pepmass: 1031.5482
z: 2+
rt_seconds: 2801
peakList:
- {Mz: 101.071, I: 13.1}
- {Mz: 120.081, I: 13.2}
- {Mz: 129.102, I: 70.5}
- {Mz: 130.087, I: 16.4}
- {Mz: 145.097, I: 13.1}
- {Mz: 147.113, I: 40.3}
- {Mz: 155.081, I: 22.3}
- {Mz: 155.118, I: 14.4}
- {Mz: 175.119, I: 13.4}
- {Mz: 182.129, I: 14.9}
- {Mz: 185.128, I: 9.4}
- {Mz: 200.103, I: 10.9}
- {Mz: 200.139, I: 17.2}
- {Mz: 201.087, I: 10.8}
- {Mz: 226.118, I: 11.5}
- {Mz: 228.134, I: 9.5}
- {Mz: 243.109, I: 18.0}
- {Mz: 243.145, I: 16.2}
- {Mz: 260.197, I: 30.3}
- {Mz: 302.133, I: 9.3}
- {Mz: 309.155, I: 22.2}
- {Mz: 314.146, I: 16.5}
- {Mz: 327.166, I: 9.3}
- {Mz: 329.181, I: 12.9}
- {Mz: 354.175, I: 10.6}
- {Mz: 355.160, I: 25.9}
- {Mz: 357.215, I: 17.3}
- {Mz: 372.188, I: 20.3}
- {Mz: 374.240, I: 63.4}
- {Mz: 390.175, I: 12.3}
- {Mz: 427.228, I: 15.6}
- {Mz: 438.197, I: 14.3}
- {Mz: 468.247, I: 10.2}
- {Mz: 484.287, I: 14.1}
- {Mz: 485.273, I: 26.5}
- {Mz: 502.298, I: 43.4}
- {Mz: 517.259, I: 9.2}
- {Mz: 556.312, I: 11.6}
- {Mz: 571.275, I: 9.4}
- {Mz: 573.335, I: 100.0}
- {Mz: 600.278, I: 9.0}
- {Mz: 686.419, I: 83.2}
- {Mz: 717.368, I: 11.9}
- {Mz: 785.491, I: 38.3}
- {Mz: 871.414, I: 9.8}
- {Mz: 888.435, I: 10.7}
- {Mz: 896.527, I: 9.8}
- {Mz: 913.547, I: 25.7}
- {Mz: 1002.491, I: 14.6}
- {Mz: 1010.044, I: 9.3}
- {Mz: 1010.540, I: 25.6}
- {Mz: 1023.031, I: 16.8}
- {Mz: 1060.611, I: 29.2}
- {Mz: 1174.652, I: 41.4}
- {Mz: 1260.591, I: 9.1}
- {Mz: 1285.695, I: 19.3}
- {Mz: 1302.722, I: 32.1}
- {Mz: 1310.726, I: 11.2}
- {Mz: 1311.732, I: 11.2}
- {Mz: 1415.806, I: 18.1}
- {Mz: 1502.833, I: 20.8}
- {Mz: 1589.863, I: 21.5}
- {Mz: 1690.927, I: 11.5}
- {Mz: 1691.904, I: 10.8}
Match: [Carbamyl]-KAETSSLQNFQVLAQNLK
Certainty: 80%
Next best: K[Carbamyl]AETSSLQNFQVLAQNLK - 10%
Neutral mass: 2061.082 Da
Ion assignments (first sequence):
mz,ion
101.071,imm. Q
120.081,imm. F
129.102,y1-H2O
130.087,y1-NH3
147.113,y1
185.128,internal LA
200.103,internal AQ
200.139,internal QV-CO
201.087,internal AE
226.118,b2-NH3
228.134,internal QV
243.109,internal QN
243.145,b2
260.197,y2
302.133,internal AET
314.146,internal AQN
329.181,internal SLQ
354.175,b3-H2O
355.160,b3-NH3
357.215,y3-NH3
372.188,b3
374.240,y3
390.175,internal QNF
427.228,internal LAQN
484.287,y4-H2O
485.273,y4-NH3
502.298,y4
556.312,y5-NH3
573.335,y5
686.419,y6
785.491,y7
871.414,b8-NH3
888.435,b8
896.527,y8-NH3
913.547,y8
1002.491,b9
1023.031,p-NH3^2
1060.611,y9
1174.652,y10
1260.591,b11-NH3
1285.695,y11-NH3
1302.722,y11
1415.806,y12
1502.833,y13
1589.863,y14

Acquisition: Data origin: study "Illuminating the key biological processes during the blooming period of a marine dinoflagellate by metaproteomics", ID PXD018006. The sample is from Prorocentrum donghaiense. The protein sample was treated with trypsin for digestion. Spectra from Q Exactive HF, fragmentation method HCD.